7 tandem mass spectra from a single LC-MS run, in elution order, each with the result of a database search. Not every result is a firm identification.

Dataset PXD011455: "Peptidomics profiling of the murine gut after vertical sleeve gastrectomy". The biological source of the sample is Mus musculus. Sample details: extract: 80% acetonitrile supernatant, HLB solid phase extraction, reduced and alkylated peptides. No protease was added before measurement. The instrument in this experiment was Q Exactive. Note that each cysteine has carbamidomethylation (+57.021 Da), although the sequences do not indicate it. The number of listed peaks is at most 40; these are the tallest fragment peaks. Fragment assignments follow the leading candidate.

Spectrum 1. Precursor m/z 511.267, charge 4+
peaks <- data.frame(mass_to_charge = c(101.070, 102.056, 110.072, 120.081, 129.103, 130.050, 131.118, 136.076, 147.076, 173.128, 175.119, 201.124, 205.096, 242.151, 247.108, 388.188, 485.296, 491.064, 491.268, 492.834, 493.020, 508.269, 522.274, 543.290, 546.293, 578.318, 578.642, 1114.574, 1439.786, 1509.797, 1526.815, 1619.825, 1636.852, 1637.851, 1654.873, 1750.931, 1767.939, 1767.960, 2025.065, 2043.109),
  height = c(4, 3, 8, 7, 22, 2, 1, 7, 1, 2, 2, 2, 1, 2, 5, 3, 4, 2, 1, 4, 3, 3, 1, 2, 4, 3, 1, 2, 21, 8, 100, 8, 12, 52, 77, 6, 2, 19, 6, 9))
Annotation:
101.070 Q immonium
136.076 Y immonium
175.119 y1
242.151 int(LQ)
247.108 a2
388.188 b3
485.296 y4
1439.786 y14
1509.797 y15-NH3
1526.815 y15
1636.852 y16-H2O
1637.851 y16-NH3
1654.873 y16
1750.931 y17-NH3
1767.960 y17
Best match: [-17.0265]-QYLQSGSVRKGPTGDRGPR - probable
Formula: C86H140N30O28

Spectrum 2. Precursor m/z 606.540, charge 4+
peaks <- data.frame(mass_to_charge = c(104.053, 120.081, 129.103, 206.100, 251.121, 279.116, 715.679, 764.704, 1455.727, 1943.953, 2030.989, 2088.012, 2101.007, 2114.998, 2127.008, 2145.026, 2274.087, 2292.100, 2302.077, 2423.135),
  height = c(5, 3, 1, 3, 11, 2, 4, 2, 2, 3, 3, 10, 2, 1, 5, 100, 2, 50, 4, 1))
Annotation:
104.053 M immonium
120.081 F immonium
251.121 a2
279.116 b2
715.679 y21+++
764.704 y22+++
1455.727 y13
1943.953 y18
2030.989 y19
2088.012 y20
2127.008 y21-H2O
2145.026 y21
2274.087 y22-H2O
2292.100 y22
2423.135 p
Best match: MFGGSGTSSRPSSNRSYVTTSTR - probable
Formula: C98H159N33O37S

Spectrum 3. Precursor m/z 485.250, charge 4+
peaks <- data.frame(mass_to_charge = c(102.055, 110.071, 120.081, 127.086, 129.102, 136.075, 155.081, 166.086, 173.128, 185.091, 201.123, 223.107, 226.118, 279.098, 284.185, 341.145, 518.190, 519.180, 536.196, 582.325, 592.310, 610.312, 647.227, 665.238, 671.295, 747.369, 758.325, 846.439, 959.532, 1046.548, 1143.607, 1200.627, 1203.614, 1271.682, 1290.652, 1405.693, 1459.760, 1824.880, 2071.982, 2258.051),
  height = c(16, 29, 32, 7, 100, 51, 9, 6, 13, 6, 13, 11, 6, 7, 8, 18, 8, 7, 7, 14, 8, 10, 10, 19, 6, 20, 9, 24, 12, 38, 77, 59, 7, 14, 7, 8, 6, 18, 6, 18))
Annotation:
110.071 H immonium
120.081 F immonium
136.075 Y immonium
166.086 y1
173.128 a2
201.123 b2
1459.760 y14
1824.880 y17
Best match: ISYDKAASKSIVNNGHSF - uncertain

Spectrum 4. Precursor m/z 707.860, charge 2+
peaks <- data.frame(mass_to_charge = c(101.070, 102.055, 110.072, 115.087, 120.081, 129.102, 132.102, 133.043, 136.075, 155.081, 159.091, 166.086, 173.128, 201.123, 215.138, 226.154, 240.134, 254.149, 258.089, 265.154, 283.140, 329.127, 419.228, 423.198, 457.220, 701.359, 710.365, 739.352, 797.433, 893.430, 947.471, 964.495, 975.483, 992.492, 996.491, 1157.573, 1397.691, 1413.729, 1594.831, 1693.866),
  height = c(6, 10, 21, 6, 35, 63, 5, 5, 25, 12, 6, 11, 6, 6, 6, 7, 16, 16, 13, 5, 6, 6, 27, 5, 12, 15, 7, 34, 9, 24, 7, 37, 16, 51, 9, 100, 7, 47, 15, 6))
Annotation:
120.081 F immonium
133.043 C(cam) immonium
166.086 y1
240.134 b3-H2O
254.149 int(PGV)
265.154 y2
283.140 int(PNA)
329.127 int(PCA)
419.228 y4
457.220 int(PCAK)
701.359 y7
996.491 b10
1157.573 y11
Best match: GSIPCAKPNAPGVF - probable
Formula: C63H99N17O18S

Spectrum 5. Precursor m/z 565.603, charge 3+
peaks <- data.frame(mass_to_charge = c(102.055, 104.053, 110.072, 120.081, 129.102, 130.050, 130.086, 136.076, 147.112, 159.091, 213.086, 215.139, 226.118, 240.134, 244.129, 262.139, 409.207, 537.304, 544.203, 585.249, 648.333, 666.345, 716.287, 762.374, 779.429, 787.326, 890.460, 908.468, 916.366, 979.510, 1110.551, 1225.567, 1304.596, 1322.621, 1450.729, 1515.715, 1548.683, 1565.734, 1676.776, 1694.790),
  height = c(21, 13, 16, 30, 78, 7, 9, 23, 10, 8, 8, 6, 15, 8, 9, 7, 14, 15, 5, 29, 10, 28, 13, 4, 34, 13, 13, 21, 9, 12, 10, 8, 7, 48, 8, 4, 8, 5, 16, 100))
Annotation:
102.055 a1
129.102 y1-H2O
130.086 y1-NH3
136.076 Y immonium
147.112 y1
648.333 y5-H2O
666.345 y5
787.326 b6
890.460 y7-H2O
908.468 y7
1548.683 b12
1565.734 y12
1694.790 p
Best match: EEREQDIEDQLYK - favoured / EEREQDEIDQLYK - outside chance

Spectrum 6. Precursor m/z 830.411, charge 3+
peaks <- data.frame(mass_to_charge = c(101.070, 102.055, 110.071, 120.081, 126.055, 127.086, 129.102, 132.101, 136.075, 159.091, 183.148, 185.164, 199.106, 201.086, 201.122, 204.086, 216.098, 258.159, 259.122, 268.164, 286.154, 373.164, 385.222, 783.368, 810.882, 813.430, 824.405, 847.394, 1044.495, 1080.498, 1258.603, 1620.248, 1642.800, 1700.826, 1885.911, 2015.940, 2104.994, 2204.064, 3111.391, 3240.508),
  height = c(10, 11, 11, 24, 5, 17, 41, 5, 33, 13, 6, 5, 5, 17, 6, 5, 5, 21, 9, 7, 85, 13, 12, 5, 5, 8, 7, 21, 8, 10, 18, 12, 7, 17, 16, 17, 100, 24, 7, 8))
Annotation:
102.055 E immonium
120.081 F immonium
159.091 W immonium
201.086 y2-H2O
201.122 int(SL)
258.159 a2
286.154 b2
385.222 b3
824.405 p-H2O+++
1044.495 y20-NH3++
1258.603 y12
2104.994 y20
2204.064 y21
Best match: VWVPSSKNGFEPASLKEEVGEEA - uncertain

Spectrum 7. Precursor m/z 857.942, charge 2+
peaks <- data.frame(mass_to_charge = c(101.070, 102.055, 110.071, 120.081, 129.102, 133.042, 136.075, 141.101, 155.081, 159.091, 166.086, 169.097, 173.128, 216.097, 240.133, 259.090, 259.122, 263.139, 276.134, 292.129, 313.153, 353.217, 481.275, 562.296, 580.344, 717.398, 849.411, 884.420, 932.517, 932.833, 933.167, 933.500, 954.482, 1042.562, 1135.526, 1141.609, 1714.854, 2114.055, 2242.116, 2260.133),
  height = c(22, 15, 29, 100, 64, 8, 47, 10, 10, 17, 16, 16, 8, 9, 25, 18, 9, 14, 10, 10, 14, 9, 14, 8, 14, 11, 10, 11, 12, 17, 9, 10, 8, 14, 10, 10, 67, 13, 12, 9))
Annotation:
101.070 Q immonium
110.071 H immonium
136.075 Y immonium
141.101 a2
169.097 b2
240.133 b3
353.217 b4
481.275 b5
562.296 int(PIHDV)
580.344 b6
1042.562 b10
Best match: PAALQVPIHDVYQTY - probable
Formula: C80H119N19O23